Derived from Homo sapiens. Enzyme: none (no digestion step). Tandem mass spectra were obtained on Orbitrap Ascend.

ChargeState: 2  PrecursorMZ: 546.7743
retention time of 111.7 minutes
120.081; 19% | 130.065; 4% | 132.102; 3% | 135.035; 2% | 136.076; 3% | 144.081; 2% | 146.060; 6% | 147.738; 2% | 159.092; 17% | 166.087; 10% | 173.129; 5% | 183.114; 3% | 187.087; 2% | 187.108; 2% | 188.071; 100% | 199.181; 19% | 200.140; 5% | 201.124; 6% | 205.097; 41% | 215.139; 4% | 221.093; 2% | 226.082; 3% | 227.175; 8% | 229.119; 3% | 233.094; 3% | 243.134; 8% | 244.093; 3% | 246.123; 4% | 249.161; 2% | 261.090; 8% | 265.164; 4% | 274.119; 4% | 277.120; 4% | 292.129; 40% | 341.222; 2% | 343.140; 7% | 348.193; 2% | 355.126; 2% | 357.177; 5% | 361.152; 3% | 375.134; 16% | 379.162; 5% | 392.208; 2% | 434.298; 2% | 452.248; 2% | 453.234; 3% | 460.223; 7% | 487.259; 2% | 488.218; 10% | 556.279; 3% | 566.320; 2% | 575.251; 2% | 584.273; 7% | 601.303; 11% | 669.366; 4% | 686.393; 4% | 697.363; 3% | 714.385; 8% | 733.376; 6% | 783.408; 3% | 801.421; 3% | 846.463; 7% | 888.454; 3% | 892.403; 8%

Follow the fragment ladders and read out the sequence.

For precursor m/z 546.7743 and charge 2+: neutral mass 1091.534 Da.

y ions read from the C-terminal end; the starting point is water plus a proton (19.018):
y1 205.097: +186.079 = W
y2 292.129: +87.032 = S
y3 379.162: +87.033 = S
Spacing between the final y ion and MH+: 713.38 = a gap, not read here

The b series goes from the N-terminus, and its starting value is a proton (1.007):
b2 227.175: +226.168 = tentatively L/I + L/I
b4 487.259: +260.084 = tentatively E + M, order unknown
b5 601.303: +114.044 = N
b6 714.385: +113.082 = L/I
b7 801.421: +87.036 = S
b8 888.454: +87.033 = S
Taking water and the last b ion from MH+ leaves 186.08 = W

The steps fix (226.168 Da)(260.084 Da)NLSSW, where a mass stands for residues that they leave open. L stands for leucine or isoleucine, which have the same mass.

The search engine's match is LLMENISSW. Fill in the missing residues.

- LL: calculated 226.168, observed 226.168
- ME: calculated 260.083, observed 260.084
Its calculated mass is 1091.532 Da, and the precursor gives 1091.534.

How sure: 0.99
Identified fragments: 159.092 [imm W] | 187.087 [y1-H2O] | 199.181 [a2] | 205.097 [y1] | 227.175 [b2] | 274.119 [y2-H2O] | 292.129 [y2] | 357.177 [int(ENI)] | 361.152 [y3-H2O] | 375.134 [int(MEN)] | 379.162 [y3] | 487.259 [b4] | 488.218 [int(LMEN)] | 584.273 [b5-NH3] | 601.303 [b5] | 686.393 [a6] | 697.363 [b6-NH3] | 714.385 [b6] | 783.408 [b7-H2O] | 801.421 [b7] | 888.454 [b8]